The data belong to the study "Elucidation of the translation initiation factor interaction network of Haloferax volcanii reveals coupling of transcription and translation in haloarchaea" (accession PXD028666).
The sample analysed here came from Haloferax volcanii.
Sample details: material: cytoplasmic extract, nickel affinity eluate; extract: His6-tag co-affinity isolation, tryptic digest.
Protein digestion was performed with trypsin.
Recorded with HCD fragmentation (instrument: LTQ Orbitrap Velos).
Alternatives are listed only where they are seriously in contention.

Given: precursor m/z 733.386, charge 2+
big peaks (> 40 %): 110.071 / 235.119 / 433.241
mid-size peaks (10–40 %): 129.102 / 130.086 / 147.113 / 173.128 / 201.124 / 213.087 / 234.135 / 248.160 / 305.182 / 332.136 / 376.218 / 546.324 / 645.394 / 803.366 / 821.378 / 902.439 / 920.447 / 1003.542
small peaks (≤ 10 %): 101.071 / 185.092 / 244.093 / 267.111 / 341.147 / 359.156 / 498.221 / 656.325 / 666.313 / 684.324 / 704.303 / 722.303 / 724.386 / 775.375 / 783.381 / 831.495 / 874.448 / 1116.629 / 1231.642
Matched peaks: 110.071: imm H, 129.102: y1-H2O, 130.086: y1-NH3, 147.113: y1, 185.092: internal PD-CO, 213.087: internal PD, 235.119: b2, 248.160: y2, 305.182: y3, 332.136: b3-H2O, 359.156: internal GDSV, 376.218: y4, 433.241: y5, 498.221: internal PDIGD, 546.324: y6, 645.394: y7, 704.303: b7-H2O, 722.303: b7, 724.386: prec-H2O^2+, 803.366: b8-H2O, 821.378: b8, 831.495: y9, 902.439: b9-H2O, 920.447: b9, 1003.542: y11, 1116.629: y12, 1231.642: y13
Leading candidate: HPDIGDSVVIGAGTK, high
Theoretical neutral mass: 1464.7573 Da; Intensity explained: 81%; Bonds covered: 12 of 14; Observed mass: 1464.757 Da; Residues the ladder does not order: H1-P2, G5-D6